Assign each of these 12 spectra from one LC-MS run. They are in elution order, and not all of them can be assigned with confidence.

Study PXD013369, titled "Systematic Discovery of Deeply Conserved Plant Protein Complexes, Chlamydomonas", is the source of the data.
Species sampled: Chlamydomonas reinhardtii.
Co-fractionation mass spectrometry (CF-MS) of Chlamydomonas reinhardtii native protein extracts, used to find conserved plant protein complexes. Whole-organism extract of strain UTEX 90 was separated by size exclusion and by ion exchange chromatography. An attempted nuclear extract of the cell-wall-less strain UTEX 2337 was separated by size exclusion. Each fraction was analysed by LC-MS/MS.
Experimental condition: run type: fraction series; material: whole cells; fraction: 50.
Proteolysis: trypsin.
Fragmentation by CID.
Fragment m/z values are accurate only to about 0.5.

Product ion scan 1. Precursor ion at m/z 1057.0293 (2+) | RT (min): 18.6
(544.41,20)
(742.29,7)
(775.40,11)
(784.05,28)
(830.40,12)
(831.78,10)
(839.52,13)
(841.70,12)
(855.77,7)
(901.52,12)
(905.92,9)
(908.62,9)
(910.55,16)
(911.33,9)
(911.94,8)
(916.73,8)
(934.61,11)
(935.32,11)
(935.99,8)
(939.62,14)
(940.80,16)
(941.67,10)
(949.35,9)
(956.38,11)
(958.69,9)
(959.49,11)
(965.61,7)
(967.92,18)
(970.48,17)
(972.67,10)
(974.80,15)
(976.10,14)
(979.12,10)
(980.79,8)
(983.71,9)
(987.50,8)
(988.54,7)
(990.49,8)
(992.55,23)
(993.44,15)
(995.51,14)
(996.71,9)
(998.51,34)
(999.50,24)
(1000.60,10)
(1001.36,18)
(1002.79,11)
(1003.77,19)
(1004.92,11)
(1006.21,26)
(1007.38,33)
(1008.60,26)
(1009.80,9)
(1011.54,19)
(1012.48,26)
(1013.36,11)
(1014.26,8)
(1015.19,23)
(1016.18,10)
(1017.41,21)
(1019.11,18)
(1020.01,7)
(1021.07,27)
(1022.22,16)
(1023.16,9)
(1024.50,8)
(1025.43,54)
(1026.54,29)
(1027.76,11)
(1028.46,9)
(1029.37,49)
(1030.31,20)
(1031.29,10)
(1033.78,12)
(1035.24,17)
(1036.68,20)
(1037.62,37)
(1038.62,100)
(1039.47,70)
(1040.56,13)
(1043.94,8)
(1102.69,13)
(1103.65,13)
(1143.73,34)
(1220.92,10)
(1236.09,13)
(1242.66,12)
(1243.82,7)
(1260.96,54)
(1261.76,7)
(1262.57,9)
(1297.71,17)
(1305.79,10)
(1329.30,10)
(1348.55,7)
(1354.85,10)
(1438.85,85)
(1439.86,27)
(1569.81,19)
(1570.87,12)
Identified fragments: y6 = 544.41, y17(2+) = 784.05, y9 = 830.40, y18(2+) = 841.70, y10 = 901.52, b9 = 970.48, y11 = 972.67, y13 = 1143.73, y14 = 1242.66, y14 isotope = 1243.82, y16 = 1438.85, y16 isotope = 1439.86, b16 = 1569.81, b16 isotope = 1570.87
Ranking:
1. SQSEDKPVVNGAAATNPAGTAK (confidence 0.99)
Monoisotopic mass: 2112.0447 Da
Taxon: Chlamydomonas reinhardtii

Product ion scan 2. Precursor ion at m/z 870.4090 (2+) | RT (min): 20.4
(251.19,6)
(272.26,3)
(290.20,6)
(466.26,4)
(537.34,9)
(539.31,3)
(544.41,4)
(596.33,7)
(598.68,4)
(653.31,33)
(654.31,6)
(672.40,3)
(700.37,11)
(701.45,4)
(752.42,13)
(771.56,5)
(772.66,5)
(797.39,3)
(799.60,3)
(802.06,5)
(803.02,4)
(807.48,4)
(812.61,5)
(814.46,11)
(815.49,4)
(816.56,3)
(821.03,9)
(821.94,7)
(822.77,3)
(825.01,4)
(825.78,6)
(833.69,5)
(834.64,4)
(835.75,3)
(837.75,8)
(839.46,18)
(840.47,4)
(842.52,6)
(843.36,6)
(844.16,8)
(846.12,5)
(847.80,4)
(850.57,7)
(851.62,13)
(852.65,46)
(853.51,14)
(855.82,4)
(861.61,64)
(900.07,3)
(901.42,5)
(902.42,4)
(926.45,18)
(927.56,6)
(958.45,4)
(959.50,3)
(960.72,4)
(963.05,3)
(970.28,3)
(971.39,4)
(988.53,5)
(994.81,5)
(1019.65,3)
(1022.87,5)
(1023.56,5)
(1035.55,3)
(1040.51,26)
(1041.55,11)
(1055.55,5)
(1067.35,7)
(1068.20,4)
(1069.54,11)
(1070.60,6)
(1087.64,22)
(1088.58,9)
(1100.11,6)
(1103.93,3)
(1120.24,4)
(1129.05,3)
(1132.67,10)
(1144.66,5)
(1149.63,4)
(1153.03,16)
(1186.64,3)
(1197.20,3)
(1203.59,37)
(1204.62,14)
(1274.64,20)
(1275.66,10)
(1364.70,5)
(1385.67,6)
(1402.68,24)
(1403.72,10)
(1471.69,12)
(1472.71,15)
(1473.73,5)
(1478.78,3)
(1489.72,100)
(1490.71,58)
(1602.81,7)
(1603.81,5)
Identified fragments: b2 = 251.19, b4 = 466.26, b5 = 537.34, y4 = 539.31, y5 = 596.33, y6 = 653.31, y6 isotope = 654.31, a6 = 672.40, b6 = 700.37, b6 isotope = 701.45, y7 = 752.42, b7-NH3 = 797.39, b7 = 814.46, b7 isotope = 815.49, y8 = 839.46, y8 isotope = 840.47, p-H2O(2+) = 861.61, b8 = 901.42, y9 = 926.45, y9 isotope = 927.56, b9-NH3 = 971.39, b9 = 988.53, y10-NH3 = 1023.56, y10 = 1040.51, y10 isotope = 1041.55, b10-H2O = 1069.54, b10 = 1087.64, b10 isotope = 1088.58, b11 = 1144.66, y11-NH3 = 1186.64, y11 = 1203.59, y11 isotope = 1204.62, y12 = 1274.64, y12 isotope = 1275.66, b13 = 1364.70, y13-NH3 = 1385.67, y13 = 1402.68, y13 isotope = 1403.72, y14-H2O = 1471.69, y14-NH3 = 1472.71, y14-NH3 isotope = 1473.73, b14 = 1478.78, y14 = 1489.72, y14 isotope = 1490.71, y15 = 1602.81, y15 isotope = 1603.81
Ranking:
1. HLSQAYNSSVGGYNSR (confidence 0.99)
Monoisotopic mass: 1738.8023 Da
Taxon: Chlamydomonas reinhardtii

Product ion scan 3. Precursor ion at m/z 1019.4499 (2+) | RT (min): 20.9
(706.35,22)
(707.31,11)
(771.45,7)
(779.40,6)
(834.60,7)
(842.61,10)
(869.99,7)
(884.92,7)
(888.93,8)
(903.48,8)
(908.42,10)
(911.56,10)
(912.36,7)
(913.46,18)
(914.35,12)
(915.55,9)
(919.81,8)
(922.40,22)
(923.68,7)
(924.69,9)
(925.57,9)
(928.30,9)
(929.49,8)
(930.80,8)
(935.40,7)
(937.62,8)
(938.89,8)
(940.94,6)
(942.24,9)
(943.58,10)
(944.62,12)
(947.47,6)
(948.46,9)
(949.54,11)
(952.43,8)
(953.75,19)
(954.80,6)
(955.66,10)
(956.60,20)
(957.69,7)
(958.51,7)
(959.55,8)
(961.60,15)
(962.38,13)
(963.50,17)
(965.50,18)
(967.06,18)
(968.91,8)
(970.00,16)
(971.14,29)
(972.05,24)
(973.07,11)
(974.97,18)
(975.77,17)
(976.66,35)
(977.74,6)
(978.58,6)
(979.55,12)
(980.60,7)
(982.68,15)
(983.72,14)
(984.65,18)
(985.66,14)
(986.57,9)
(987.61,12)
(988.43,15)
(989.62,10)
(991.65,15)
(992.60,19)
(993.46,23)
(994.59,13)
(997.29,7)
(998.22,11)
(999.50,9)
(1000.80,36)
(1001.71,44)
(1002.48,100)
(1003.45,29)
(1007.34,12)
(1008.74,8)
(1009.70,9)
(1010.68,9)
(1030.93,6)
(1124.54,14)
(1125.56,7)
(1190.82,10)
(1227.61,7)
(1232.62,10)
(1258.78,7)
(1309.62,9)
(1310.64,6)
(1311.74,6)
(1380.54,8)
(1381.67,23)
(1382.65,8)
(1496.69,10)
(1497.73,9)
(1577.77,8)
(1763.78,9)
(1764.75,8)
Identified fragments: y7 = 779.40, y16(2+) = 834.60, y17(2+) = 869.99, y8 = 908.42, y19(2+) = 970.00, p-H2O(2+) = 1010.68, y10 = 1124.54, y10 isotope = 1125.56, y12 = 1309.62, y12 isotope = 1310.64, y13 = 1380.54
Ranking:
1. VAEATADAGKDTEMADADEK (confidence 0.90)
Monoisotopic mass: 2036.8844 Da
Taxon: Chlamydomonas reinhardtii

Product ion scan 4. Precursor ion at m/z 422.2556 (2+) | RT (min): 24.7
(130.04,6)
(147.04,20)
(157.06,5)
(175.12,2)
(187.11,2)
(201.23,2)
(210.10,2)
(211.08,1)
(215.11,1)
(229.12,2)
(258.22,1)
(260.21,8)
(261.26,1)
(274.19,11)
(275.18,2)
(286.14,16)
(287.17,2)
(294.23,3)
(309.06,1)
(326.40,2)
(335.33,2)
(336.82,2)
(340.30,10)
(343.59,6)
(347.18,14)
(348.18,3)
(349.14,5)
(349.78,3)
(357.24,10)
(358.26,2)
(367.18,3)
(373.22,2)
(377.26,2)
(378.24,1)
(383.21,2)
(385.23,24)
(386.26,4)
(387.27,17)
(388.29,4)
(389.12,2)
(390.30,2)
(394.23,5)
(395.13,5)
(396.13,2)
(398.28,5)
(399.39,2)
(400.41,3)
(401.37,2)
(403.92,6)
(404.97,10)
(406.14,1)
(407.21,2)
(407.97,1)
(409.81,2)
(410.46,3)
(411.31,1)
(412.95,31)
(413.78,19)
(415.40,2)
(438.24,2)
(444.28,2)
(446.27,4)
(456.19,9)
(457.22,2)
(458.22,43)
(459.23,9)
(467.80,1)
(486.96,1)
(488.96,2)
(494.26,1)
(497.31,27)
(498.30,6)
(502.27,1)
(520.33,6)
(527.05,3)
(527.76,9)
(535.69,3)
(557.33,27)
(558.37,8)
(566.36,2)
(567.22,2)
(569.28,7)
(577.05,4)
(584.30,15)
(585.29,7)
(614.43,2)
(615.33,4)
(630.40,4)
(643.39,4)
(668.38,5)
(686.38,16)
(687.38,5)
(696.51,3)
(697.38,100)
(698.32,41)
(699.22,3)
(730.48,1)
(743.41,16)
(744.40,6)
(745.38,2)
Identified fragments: y1-NH3 = 130.04, y1 = 147.04, y2 = 260.21, y3 = 347.18, b4 = 398.28, p-H2O(2+) = 412.95, y4 = 446.27, b5 = 497.31, b5 isotope = 498.30, y6-NH3 = 557.33, y6-NH3 isotope = 558.37, b6-H2O = 566.36, b6 = 584.30, b6 isotope = 585.29, b7 = 697.38, b7 isotope = 698.32
Ranking:
1. RLGAVSIQ (confidence 0.95)
Monoisotopic mass: 842.4974 Da
Taxon: Chlamydomonas reinhardtii

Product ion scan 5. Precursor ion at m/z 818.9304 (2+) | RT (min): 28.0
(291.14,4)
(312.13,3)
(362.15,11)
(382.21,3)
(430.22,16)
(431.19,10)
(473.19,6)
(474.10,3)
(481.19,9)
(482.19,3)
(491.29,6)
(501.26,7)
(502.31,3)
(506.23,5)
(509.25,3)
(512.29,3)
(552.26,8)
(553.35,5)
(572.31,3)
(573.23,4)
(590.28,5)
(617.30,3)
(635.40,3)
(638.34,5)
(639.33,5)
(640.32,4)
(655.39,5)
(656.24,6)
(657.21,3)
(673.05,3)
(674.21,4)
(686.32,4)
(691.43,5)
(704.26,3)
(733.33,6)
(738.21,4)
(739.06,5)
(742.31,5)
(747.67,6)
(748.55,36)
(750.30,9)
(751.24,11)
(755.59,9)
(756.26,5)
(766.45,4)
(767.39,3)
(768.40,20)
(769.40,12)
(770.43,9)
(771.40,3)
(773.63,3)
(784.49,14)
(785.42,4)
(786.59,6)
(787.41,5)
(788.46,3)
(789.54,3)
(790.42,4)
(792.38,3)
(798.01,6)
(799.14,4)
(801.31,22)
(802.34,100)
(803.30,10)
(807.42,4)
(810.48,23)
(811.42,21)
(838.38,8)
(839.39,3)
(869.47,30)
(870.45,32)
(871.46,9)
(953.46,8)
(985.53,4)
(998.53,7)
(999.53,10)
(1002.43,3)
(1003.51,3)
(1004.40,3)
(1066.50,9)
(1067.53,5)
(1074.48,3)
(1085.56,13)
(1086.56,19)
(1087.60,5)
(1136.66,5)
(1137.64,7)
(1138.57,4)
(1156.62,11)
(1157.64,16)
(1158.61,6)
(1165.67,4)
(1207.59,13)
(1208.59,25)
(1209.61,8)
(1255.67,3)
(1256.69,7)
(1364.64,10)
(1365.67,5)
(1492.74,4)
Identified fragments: b5 = 382.21, y4 = 430.22, b6 = 481.19, b6 isotope = 482.19, y5 = 501.26, y5 isotope = 502.31, b7 = 552.26, y6 = 572.31, b8 = 639.33, b9-H2O = 750.30, b9 = 768.40, b9 isotope = 769.40, y9 = 869.47, y10 = 998.53, y11 = 1085.56, b13 = 1136.66, y12 = 1156.62, b14 = 1207.59, y13 = 1255.67
Ranking:
1. AAPAAVASEPEAAAPVSK (confidence 0.99)
Monoisotopic mass: 1635.8468 Da
Taxon: Chlamydomonas reinhardtii

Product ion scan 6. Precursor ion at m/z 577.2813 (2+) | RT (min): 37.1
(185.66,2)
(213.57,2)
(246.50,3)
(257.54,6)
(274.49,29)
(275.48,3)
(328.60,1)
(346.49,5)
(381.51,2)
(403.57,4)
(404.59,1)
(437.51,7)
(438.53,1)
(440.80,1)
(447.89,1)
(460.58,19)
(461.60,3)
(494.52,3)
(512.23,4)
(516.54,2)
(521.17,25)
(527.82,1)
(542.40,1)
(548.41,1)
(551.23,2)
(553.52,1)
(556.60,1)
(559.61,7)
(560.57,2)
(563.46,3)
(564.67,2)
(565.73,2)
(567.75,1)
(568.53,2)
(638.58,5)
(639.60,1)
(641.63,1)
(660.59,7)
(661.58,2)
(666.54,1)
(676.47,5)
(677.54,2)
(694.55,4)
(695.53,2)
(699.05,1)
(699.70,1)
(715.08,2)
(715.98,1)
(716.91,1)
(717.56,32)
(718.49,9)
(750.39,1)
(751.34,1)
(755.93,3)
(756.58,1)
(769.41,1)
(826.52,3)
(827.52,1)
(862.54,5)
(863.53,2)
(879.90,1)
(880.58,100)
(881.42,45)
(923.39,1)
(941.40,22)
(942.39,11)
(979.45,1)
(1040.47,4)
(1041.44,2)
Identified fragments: p-H2O(2+) = 568.53, y6 = 638.58, y6 isotope = 639.60, y8 = 826.52, y8 isotope = 827.52, y9 = 941.40, y9 isotope = 942.39
Ranking:
1. VIDGMSFEGAK (confidence 0.90)
Monoisotopic mass: 1152.5485 Da
Taxon: Chlamydomonas reinhardtii

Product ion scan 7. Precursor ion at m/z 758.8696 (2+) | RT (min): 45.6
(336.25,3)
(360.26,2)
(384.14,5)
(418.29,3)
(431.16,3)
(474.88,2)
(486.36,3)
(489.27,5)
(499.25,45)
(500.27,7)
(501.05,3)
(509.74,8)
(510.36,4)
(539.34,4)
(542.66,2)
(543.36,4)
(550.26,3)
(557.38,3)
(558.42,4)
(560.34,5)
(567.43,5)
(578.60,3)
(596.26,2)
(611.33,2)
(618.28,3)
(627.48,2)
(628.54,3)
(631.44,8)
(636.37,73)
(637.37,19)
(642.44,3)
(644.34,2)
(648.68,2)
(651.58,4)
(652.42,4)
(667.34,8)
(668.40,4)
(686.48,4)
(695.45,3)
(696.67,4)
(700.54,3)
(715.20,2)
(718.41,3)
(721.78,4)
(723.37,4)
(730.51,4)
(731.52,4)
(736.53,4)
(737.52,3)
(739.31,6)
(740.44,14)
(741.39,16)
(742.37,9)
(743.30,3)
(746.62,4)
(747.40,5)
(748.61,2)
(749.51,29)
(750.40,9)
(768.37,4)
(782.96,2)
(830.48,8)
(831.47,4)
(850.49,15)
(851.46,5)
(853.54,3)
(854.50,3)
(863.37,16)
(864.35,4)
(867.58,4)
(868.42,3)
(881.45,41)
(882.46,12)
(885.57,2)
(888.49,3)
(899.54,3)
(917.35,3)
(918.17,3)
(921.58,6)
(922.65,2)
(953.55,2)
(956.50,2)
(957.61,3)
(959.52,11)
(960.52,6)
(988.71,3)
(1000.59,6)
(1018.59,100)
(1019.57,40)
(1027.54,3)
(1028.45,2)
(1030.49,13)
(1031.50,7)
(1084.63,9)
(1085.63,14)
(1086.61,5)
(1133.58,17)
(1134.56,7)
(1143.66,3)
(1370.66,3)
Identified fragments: b3 = 384.14, b4 = 499.25, b4 isotope = 500.27, y5 = 539.34, b5 = 596.26, y6 = 636.37, y6 isotope = 637.37, b6 = 667.34, b6 isotope = 668.40, y7-H2O = 731.52, a7 = 740.44, y7 = 749.51, y7 isotope = 750.40, b7 = 768.37, y8 = 850.49, y8 isotope = 851.46, b8-H2O = 863.37, b8-H2O isotope = 864.35, b8 = 881.45, b8 isotope = 882.46, y9 = 921.58, y9 isotope = 922.65, y10-H2O = 1000.59, y10 = 1018.59, y10 isotope = 1019.57, y11 = 1133.58, y11 isotope = 1134.56, b13 = 1370.66
Ranking:
1. YGYDPATIPSTGFK (confidence 0.99)
Monoisotopic mass: 1515.7246 Da
Taxon: Chlamydomonas reinhardtii

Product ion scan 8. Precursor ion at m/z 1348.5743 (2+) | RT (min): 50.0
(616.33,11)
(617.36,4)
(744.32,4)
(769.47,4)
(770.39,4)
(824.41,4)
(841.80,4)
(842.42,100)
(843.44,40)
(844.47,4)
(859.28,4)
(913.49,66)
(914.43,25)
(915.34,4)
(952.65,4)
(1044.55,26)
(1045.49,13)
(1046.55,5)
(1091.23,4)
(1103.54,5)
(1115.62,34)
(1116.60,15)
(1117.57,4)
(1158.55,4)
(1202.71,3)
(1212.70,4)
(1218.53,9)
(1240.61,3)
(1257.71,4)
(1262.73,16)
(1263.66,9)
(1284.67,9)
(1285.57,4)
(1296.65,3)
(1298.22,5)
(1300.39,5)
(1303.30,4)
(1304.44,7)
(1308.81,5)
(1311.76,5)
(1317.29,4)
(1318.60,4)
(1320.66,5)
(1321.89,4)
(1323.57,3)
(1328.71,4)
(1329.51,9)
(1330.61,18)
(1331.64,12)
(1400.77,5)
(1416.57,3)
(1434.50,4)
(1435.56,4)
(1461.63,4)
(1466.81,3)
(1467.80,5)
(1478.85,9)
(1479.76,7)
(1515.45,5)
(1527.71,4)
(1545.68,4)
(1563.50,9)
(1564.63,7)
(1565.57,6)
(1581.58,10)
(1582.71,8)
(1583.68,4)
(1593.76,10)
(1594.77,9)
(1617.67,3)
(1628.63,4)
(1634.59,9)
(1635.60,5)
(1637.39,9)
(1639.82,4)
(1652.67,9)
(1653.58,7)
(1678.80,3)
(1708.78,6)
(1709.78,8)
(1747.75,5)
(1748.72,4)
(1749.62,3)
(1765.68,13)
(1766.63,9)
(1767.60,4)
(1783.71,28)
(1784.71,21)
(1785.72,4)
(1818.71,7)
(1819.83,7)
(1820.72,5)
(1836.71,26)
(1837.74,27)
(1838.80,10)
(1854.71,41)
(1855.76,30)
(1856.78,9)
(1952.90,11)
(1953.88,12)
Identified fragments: y5 = 616.33, y5 isotope = 617.36, b8 = 744.32, y7-H2O = 824.41, y7 = 842.42, y7 isotope = 843.44, b9 = 859.28, y8 = 913.49, y8 isotope = 914.43, y9 = 1044.55, y9 isotope = 1045.49, b11 = 1103.54, y10 = 1115.62, y10 isotope = 1116.60, b12 = 1218.53, y11 = 1262.73, y11 isotope = 1263.66, b13-H2O = 1329.51, b14-H2O = 1416.57, b14 = 1434.50, b14 isotope = 1435.56, y13-NH3 = 1461.63, y13 = 1478.85, y13 isotope = 1479.76, b15-H2O = 1563.50, b15 = 1581.58, b15 isotope = 1582.71, y14 = 1593.76, y14 isotope = 1594.77, b16-H2O = 1634.59, b16 = 1652.67, b16 isotope = 1653.58, y15 = 1708.78, y15 isotope = 1709.78, b17-H2O = 1765.68, b17 = 1783.71, b17 isotope = 1784.71, b18-H2O = 1836.71, b18 = 1854.71, b18 isotope = 1855.76, y17 = 1952.90, y17 isotope = 1953.88
Ranking:
1. GSQVGDAEDEDDESFAMAPEALEQR (confidence 0.90)
Monoisotopic mass: 2695.1191 Da

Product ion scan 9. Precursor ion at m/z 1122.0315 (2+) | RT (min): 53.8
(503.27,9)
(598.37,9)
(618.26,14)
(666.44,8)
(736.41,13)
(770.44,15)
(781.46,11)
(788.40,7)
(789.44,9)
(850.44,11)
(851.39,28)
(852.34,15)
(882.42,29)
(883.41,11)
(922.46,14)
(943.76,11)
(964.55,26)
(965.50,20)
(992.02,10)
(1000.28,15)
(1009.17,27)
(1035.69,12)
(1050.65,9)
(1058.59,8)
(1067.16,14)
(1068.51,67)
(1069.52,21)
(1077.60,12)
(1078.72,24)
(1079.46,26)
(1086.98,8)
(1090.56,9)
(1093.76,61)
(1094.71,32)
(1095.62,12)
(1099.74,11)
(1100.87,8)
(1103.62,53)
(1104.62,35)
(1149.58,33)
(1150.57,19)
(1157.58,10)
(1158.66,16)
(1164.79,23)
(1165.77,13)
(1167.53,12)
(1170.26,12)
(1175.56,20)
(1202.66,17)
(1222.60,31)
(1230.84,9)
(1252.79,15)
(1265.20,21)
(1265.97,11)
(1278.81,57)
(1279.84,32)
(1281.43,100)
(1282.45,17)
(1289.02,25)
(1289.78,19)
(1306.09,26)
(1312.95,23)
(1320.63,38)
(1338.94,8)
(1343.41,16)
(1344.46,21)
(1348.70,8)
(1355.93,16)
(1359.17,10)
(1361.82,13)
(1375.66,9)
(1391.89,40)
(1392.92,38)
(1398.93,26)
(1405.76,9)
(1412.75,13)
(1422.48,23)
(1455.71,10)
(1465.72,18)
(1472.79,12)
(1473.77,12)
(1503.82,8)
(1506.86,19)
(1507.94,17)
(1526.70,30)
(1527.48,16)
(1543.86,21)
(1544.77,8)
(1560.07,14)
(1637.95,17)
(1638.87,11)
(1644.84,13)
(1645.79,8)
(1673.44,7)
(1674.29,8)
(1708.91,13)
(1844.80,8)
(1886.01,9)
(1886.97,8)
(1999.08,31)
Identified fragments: y5 = 503.27, y6 = 618.26, y7 = 781.46, y8 = 882.42, y8 isotope = 883.41, y18(2+) = 1009.17, b10-H2O = 1058.59, y9 = 1068.51, y9 isotope = 1069.52, b11-H2O = 1157.58, b11-NH3 = 1158.66, y10 = 1167.53, b11 = 1175.56, y11 = 1281.43, y11 isotope = 1282.45, b12 = 1361.82, y12 = 1412.75, y13 = 1526.70, y16 = 1844.80
Ranking:
1. LITAGNFNMNVWTYDAGNNK (confidence 0.99)
Monoisotopic mass: 2242.0477 Da

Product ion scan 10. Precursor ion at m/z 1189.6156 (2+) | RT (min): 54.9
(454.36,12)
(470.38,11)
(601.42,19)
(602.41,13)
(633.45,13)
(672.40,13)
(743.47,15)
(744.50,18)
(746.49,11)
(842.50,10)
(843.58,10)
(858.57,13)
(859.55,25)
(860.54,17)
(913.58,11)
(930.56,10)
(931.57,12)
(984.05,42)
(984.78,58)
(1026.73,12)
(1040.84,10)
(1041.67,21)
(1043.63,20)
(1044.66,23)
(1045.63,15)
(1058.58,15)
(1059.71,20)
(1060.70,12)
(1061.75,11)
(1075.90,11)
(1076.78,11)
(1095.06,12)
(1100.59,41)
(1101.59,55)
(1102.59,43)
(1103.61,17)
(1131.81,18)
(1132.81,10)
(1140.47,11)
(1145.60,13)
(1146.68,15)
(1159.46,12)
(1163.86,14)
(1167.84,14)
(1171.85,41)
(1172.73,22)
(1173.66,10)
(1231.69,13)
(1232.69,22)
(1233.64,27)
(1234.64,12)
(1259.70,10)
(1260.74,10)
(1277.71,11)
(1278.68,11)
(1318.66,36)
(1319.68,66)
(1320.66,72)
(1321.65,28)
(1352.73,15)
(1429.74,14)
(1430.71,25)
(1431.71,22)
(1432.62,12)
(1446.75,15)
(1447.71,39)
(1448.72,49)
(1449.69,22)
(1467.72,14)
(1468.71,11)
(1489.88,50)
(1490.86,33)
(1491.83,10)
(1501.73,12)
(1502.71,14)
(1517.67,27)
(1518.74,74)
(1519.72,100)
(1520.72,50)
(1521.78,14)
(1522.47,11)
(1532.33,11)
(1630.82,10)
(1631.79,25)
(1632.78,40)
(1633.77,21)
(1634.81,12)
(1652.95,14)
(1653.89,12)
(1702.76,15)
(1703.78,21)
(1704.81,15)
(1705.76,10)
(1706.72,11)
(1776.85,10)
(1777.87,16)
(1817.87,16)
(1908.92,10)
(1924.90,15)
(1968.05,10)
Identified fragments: y4 = 470.38, y5 = 633.45, y6 = 746.49, y8-H2O = 913.58, y8 = 931.57, y17(2+) = 984.05, y9-H2O = 1026.73, y9 = 1044.66, y9 isotope = 1045.63, y19(2+) = 1076.78, y10 = 1131.81, y10 isotope = 1132.81, b13-H2O = 1429.74, b13-NH3 = 1430.71, b13-NH3 isotope = 1431.71, b13 = 1447.71, y13 = 1489.88, y13 isotope = 1490.86, b15 = 1632.78, b15 isotope = 1633.77, y14 = 1652.95, y14 isotope = 1653.89, b17 = 1908.92
Ranking:
1. LLANPGC[+57.0215]YPTC[+57.0215]SLQGLYPLLK (confidence 0.55)
2. LLANPGC[+57.0215]YPTC[+57.0215]SQLGLYPLLK (confidence 0.15)
These differ by one swap of neighbours.

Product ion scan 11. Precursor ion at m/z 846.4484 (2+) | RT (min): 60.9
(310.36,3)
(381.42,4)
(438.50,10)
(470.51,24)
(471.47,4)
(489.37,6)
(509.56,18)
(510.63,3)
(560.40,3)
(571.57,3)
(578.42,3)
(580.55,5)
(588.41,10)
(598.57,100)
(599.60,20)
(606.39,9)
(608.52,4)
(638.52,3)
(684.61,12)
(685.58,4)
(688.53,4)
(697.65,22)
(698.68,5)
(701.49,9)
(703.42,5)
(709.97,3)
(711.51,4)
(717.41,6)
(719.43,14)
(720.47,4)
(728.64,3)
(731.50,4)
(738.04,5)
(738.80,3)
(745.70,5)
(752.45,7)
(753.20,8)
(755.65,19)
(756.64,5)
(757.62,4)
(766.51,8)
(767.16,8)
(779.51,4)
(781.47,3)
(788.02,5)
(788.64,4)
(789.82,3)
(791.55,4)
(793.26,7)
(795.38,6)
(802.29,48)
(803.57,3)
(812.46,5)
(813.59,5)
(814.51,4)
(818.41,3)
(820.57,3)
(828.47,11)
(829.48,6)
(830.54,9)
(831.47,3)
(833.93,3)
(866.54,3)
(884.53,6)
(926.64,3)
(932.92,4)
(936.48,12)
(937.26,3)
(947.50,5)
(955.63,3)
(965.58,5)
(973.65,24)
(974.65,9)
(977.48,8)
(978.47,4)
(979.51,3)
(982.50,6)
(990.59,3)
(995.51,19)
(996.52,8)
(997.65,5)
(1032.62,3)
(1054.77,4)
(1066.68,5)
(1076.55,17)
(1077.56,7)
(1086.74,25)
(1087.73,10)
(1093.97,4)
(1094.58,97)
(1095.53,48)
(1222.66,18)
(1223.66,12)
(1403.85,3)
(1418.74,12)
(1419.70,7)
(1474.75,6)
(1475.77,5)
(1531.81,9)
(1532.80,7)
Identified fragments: y5 = 470.51, y5 isotope = 471.47, b5-H2O = 588.41, y6 = 598.57, y6 isotope = 599.60, b5 = 606.39, y7 = 697.65, y7 isotope = 698.68, b6 = 719.43, b6 isotope = 720.47, b13(2+) = 766.51, b14(2+) = 802.29, b7-H2O = 830.54, b7-H2O isotope = 831.47, y9-H2O = 955.63, y9 = 973.65, y9 isotope = 974.65, b8-H2O = 977.48, b8-H2O isotope = 978.47, b8 = 995.51, b8 isotope = 996.52, b9-H2O = 1076.55, b9-H2O isotope = 1077.56, y10 = 1086.74, y10 isotope = 1087.73, b9 = 1094.58, b9 isotope = 1095.53, b10 = 1222.66, b10 isotope = 1223.66, b12 = 1418.74, b12 isotope = 1419.70, b13 = 1531.81, b13 isotope = 1532.80
Ranking:
1. EFDDVLEFVKPVLAA (confidence 0.99)
Monoisotopic mass: 1690.8818 Da
Taxon: Chlamydomonas reinhardtii

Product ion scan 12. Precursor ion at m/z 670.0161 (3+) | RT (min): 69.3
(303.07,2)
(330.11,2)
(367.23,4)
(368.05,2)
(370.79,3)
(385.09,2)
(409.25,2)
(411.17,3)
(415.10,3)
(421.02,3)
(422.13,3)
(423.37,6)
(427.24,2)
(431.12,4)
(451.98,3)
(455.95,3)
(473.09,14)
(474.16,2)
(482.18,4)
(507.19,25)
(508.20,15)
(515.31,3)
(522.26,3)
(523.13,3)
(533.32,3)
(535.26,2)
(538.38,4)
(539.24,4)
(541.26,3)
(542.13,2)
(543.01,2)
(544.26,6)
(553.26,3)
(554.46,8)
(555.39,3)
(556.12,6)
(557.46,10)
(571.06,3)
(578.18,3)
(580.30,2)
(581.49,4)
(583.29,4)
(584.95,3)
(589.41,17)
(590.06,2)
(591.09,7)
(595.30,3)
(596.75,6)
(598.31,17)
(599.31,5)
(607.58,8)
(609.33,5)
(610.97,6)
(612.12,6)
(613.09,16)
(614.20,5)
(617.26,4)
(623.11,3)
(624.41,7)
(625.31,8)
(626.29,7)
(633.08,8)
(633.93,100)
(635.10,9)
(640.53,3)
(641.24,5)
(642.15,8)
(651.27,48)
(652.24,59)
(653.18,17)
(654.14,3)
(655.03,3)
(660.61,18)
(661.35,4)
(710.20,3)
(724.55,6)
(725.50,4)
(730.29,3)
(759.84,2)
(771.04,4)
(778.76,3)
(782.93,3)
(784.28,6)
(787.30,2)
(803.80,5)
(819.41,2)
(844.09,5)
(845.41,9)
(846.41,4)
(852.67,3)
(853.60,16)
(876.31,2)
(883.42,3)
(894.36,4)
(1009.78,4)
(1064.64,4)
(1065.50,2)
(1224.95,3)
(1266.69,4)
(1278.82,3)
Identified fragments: y4 or y8(2+) = 473.09, b5 = 522.26, y5 = 544.26, y11-H2O(2+) = 598.31, y11(2+) = 607.58, b6 = 609.33, y7 = 845.41, y7 isotope = 846.41, b16(2+) = 853.60, b8 = 894.36, b10 = 1064.64, b10 isotope = 1065.50
Ranking:
1. ASYLSSWVGLVDWAAVQR (confidence 0.90)
Monoisotopic mass: 2007.0214 Da
Taxon: Chlamydomonas reinhardtii